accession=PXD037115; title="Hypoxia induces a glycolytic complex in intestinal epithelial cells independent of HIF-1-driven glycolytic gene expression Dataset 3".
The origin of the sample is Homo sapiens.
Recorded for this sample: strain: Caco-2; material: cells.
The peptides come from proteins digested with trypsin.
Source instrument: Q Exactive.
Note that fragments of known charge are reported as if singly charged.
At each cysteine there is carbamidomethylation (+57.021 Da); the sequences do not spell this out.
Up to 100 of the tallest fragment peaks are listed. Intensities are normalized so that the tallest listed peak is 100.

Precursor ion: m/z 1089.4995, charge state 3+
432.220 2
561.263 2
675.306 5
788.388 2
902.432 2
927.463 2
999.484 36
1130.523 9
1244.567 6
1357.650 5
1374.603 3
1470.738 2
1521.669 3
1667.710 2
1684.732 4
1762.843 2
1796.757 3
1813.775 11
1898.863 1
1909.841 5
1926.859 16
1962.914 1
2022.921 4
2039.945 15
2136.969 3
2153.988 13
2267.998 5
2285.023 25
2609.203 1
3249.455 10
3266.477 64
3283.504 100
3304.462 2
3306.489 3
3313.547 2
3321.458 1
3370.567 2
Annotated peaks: none
Match: no peptide assigned
Measured neutral mass: 3265.477 Da